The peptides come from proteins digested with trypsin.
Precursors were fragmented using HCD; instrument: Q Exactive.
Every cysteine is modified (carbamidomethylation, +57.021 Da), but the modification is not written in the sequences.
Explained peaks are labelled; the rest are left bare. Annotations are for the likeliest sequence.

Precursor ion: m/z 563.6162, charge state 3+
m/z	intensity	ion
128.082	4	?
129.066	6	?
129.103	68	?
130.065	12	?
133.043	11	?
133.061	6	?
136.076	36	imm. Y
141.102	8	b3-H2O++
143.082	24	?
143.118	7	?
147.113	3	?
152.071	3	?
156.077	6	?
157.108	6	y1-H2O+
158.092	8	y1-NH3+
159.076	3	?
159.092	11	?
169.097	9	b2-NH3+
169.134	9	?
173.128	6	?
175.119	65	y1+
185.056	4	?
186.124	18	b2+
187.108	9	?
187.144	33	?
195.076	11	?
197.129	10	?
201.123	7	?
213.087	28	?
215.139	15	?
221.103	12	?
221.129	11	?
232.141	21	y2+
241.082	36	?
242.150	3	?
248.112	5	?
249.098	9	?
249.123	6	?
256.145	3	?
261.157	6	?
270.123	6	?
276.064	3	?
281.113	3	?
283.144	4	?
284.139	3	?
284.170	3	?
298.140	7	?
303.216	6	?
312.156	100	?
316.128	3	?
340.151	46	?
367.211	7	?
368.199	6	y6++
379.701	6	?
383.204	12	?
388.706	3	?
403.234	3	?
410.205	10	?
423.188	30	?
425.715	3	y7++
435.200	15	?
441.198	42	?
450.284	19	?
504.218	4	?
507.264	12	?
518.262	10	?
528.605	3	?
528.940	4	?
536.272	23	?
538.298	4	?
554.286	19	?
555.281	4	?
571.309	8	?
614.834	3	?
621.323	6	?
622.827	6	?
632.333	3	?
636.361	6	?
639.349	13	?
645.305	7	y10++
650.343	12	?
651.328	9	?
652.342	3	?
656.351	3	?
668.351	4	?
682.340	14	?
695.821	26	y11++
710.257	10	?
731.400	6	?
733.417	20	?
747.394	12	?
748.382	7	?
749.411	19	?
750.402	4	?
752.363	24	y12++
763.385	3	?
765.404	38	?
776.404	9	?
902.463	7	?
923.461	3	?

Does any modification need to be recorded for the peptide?
Affirmative: deamidation on Q12.

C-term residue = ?
It is arginine (R).

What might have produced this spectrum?
GKITFYEDRAFQ[Deamidated]GR
Certainty: fairly high, 90%

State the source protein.
Gamma-crystallin B (CRYGB, P07316), residues 2 to 15; number of other genes with the same peptide: 1.